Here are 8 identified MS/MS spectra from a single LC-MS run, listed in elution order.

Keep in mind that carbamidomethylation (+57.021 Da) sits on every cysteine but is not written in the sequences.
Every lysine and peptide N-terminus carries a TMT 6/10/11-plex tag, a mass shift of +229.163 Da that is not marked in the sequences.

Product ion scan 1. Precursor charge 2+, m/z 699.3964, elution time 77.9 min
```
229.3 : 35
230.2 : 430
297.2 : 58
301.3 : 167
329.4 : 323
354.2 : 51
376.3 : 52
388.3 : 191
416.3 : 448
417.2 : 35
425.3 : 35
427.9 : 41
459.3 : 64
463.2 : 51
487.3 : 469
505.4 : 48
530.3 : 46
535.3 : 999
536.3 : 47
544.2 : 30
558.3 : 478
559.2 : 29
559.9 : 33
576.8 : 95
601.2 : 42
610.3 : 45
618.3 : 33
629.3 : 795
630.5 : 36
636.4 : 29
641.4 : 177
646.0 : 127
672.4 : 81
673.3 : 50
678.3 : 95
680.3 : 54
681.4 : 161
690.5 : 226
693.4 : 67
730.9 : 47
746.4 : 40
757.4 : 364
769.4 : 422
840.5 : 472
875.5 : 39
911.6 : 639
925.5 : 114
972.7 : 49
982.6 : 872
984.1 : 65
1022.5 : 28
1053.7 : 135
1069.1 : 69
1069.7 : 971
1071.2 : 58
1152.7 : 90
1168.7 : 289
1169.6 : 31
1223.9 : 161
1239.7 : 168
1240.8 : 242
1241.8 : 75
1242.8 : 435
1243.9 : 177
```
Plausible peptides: {"WAAAAGPAQVAR": "99%"}
Modifications: only the fixed ones
Calculated mass: 1396.7778 Da
Fragment ions: {"a1": 388.3, "b1": 416.3, "b1 isotope": 417.2, "a2": 459.3, "b2": 487.3, "a3": 530.3, "y5": 544.2, "b3": 558.3, "b3 isotope": 559.2, "b4": 629.3, "y6": 641.4, "a5": 672.4, "y7-NH3": 681.4, "prec-H2O(2+)": 690.5, "b6": 757.4, "y8": 769.4, "y9": 840.5, "y10": 911.6, "b8": 925.5, "y11": 982.6, "b9": 1053.7, "b10": 1152.7}

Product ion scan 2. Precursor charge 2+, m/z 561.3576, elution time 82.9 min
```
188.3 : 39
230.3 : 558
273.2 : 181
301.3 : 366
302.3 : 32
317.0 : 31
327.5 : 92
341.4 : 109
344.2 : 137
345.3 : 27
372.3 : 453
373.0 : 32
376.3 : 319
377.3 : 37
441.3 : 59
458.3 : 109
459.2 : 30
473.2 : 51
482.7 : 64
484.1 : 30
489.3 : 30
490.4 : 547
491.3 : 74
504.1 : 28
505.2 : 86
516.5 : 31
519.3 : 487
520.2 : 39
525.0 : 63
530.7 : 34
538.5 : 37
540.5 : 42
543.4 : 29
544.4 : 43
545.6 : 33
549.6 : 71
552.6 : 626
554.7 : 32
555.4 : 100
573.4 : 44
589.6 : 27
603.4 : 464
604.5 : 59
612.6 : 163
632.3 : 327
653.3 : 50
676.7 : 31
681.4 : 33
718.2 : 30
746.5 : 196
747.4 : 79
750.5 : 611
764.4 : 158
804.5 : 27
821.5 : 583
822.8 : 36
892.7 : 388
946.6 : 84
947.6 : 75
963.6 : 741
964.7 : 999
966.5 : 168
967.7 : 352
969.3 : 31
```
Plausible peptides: {"AAFGGLK": "95%"}
Modifications: only the fixed ones
Calculated mass: 1120.7010 Da
Fragment ions: {"a1": 273.2, "b1": 301.3, "a2": 344.2, "b2": 372.3, "y1": 376.3, "y1 isotope": 377.3, "y2": 489.3, "b3": 519.3, "b3 isotope": 520.2, "prec-H2O(2+)": 552.6, "y4": 603.4, "y4 isotope": 604.5, "b6": 746.5, "b6 isotope": 747.4, "y5": 750.5, "y6-NH3": 804.5, "y6": 821.5}

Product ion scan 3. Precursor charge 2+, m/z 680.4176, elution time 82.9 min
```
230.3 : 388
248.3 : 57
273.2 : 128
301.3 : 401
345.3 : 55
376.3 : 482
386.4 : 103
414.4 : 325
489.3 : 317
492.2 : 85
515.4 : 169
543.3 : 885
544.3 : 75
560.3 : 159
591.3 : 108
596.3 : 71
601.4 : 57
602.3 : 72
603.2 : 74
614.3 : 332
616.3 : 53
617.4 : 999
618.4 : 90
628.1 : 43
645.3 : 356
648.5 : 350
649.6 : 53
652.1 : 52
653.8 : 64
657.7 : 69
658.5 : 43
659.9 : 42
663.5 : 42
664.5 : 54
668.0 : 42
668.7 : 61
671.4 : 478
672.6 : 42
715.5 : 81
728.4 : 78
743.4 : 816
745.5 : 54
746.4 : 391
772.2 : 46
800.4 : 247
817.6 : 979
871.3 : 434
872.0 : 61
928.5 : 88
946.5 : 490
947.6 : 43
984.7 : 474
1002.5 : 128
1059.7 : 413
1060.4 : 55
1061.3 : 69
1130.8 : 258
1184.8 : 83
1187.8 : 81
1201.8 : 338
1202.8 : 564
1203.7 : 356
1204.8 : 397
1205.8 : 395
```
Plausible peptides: {"ALEAEGALK": "99%"}
Modifications: only the fixed ones
Calculated mass: 1358.8175 Da
Fragment ions: {"a1": 273.2, "b1": 301.3, "y1": 376.3, "a2": 386.4, "b2": 414.4, "y2": 489.3, "a3": 515.4, "b3": 543.3, "b3 isotope": 544.3, "y3": 560.3, "b4-H2O": 596.3, "b4": 614.3, "y4": 617.4, "y4 isotope": 618.4, "prec-H2O(2+)": 671.4, "a5": 715.5, "y5-H2O": 728.4, "b5": 743.4, "y5": 746.4, "b6": 800.4, "y6": 817.6, "b7": 871.3, "y7-H2O": 928.5, "y7": 946.5, "y7 isotope": 947.6, "b8": 984.7, "y8": 1059.7}

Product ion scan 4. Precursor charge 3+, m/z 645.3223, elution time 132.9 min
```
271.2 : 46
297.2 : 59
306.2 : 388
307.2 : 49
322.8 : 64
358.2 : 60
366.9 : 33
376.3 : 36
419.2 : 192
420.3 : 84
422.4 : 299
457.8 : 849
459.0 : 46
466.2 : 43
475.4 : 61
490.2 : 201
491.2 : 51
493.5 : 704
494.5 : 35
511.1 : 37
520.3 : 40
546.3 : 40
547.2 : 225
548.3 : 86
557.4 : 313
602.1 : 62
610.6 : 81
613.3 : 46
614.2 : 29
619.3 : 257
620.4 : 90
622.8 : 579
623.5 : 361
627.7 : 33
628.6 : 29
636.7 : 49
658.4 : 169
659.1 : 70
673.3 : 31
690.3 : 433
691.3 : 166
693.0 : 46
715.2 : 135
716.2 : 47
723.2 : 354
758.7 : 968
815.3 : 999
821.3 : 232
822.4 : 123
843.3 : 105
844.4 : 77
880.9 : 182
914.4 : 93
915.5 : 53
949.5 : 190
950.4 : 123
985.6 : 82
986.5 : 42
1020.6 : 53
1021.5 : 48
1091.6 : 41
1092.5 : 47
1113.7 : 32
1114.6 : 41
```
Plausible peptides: {"GMEPAQAAQMAEALMR": "99%"}
Modifications: only the fixed ones
Calculated mass: 1932.9423 Da
Fragment ions: {"y2": 306.2, "y3": 419.2, "b6(2+)": 422.4, "b7(2+)": 457.8, "y8(2+)": 475.4, "y4": 490.2, "y4 isotope": 491.2, "b8(2+)": 493.5, "y10(2+)": 546.3, "b3": 547.2, "b3 isotope": 548.3, "b9(2+)": 557.4, "y11(2+)": 610.6, "y5": 619.3, "y5 isotope": 620.4, "b10(2+)": 622.8, "b11(2+)": 658.4, "y6-NH3": 673.3, "y6": 690.3, "y6 isotope": 691.3, "b5": 715.2, "b5 isotope": 716.2, "b12(2+)": 723.2, "y14(2+) or b13(2+)": 758.7, "y7": 821.3, "y7 isotope": 822.4, "b6": 843.3, "b15(2+)": 880.9, "b7": 914.4, "b7 isotope": 915.5, "y8": 949.5, "y8 isotope": 950.4, "b8": 985.6, "b8 isotope": 986.5, "y9": 1020.6, "y10": 1091.6}

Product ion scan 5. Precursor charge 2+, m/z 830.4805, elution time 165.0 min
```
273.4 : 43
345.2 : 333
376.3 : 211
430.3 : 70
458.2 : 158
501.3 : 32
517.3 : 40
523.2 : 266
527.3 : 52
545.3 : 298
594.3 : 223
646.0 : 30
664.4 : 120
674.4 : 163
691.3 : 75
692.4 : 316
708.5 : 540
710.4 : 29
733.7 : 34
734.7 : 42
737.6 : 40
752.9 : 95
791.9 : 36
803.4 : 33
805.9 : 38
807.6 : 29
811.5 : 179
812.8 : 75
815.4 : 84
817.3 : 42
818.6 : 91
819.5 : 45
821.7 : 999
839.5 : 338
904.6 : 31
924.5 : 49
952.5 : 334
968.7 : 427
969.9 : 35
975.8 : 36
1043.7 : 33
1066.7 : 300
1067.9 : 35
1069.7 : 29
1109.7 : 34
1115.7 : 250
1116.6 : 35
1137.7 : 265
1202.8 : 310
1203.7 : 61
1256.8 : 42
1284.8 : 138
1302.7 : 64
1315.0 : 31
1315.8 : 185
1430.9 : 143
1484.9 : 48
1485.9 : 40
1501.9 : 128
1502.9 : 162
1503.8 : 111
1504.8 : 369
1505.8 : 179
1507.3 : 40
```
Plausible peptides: {"DLSFFLNAFK": "99%"}
Modifications: only the fixed ones
Calculated mass: 1658.9438 Da
Fragment ions: {"b1": 345.2, "y1": 376.3, "a2": 430.3, "b2": 458.2, "a3": 517.3, "y2": 523.2, "b3-H2O": 527.3, "b3": 545.3, "y3": 594.3, "a4": 664.4, "b4-H2O": 674.4, "y4-NH3": 691.3, "b4": 692.4, "y4": 708.5, "y5-H2O": 803.4, "a5": 811.5, "b5": 839.5, "a6": 924.5, "b6": 952.5, "y6": 968.7, "b7": 1066.7, "a8": 1109.7, "y7": 1115.7, "y7 isotope": 1116.6, "b8": 1137.7, "y8": 1202.8, "y8 isotope": 1203.7, "a9": 1256.8, "b9": 1284.8, "y9": 1315.8}

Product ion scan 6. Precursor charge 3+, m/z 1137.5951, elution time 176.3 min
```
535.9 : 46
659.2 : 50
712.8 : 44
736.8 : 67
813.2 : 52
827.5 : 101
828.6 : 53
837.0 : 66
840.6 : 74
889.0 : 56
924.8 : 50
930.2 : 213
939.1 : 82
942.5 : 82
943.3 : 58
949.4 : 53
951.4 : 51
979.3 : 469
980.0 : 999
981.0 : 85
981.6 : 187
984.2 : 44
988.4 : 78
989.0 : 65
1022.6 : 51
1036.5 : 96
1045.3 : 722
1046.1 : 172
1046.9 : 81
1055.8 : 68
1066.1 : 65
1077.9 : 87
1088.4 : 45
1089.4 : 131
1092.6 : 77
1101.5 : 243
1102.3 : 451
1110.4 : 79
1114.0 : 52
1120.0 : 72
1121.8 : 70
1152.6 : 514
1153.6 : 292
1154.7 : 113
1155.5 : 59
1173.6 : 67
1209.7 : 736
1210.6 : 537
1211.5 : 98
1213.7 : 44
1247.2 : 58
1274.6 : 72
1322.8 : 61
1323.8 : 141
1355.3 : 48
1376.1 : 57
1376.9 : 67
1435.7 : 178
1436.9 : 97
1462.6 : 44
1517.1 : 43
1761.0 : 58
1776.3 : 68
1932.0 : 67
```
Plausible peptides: {"VPQASTSTSWTTGELTVLLGPIDPASSYFR": "99%"}
Modifications: only the fixed ones
Calculated mass: 3409.7608 Da
Fragment ions: {"y7": 827.5, "y7 isotope": 828.6, "b16-H2O(2+)": 930.2, "b16(2+)": 939.1, "y8": 942.5, "y8 isotope": 943.3, "b18-H2O(2+) or b18-NH3(2+)": 1036.5, "b18(2+)": 1045.3, "b19-H2O(2+)": 1092.6, "b19(2+)": 1101.5, "y10": 1152.6, "y10 isotope": 1153.6, "y11": 1209.7, "y11 isotope": 1210.6, "y23-H2O(2+)": 1247.2, "b10": 1274.6, "y12": 1322.8, "b25(2+)": 1376.9, "y13": 1435.7}

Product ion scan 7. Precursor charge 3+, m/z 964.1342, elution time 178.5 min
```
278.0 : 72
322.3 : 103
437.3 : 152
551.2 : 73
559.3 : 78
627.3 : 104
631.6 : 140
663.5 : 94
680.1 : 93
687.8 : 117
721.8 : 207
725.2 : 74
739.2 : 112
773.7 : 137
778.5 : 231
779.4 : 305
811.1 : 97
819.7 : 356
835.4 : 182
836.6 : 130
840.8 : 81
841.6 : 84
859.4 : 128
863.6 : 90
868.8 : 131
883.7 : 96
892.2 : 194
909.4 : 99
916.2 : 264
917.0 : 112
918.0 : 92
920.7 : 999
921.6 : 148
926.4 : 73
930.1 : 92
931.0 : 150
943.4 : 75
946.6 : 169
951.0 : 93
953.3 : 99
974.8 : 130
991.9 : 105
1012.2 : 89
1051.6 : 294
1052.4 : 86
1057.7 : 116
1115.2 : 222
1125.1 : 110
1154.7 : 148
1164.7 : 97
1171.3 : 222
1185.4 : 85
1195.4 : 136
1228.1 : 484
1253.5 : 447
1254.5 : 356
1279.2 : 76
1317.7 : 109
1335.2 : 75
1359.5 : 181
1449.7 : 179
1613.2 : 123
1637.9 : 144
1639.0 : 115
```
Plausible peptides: {"DTIFEECEPVYNLCLDILDFR": "99%"}
Modifications: only the fixed ones
Calculated mass: 2889.3768 Da
Fragment ions: {"y2": 322.3, "y3": 437.3, "b3": 559.3, "y5": 663.5, "y11(2+)": 721.8, "b10(2+)": 725.2, "y6": 778.5, "y13(2+)": 819.7, "b5": 835.4, "b13(2+)": 920.7, "b6-H2O": 946.6, "y8": 1051.6, "y9": 1164.7, "b17(2+)": 1171.3, "b8": 1253.5, "b8 isotope": 1254.5, "b10": 1449.7, "y13": 1637.9, "y13 isotope": 1639.0}

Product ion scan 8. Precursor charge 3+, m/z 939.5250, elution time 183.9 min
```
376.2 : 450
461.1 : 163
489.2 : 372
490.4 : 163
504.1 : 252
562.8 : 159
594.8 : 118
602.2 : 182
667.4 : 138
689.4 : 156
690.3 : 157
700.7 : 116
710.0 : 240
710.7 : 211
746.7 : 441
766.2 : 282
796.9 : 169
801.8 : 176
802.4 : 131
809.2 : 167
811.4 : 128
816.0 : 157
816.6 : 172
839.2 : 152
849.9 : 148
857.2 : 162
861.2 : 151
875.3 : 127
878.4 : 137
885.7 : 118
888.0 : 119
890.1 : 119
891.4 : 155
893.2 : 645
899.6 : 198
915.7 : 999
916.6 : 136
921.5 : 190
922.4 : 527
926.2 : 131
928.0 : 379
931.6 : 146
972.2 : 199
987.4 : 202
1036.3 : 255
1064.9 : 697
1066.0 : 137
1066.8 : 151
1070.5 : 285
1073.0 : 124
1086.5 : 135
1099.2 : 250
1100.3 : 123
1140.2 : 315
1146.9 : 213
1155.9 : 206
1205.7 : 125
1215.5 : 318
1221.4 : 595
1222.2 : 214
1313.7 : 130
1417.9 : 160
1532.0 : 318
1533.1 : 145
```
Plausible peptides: {"ANADAGGDQLFELAQVIQGSILK": "90%"}
Modifications: only the fixed ones
Calculated mass: 2815.5486 Da
Fragment ions: {"y1": 376.2, "y2": 489.2, "y2 isotope": 490.4, "y3": 602.2, "y4": 689.4, "b12(2+)": 710.0, "y5": 746.7, "b13(2+)": 766.2, "b14(2+)": 801.8, "b16(2+)": 915.7, "b17(2+)": 972.2, "y7": 987.4, "b18(2+) or y17-NH3(2+)": 1036.3, "b19(2+)": 1064.9, "y18(2+)": 1073.0, "y8": 1086.5, "b22(2+)": 1221.4}

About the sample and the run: This one is from Paratrimastix pyriformis. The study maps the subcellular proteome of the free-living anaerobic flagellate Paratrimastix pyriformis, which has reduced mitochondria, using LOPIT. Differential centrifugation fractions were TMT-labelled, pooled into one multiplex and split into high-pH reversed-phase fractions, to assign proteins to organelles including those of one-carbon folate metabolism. Sample details: material: cells; tmt channels: differential centrifugation subcellular fractions (LOPIT). Cleaved with trypsin. The fragmentation method was CID, and the measurements were made on Orbitrap Fusion. Fragment tolerance: 0.5 m/z.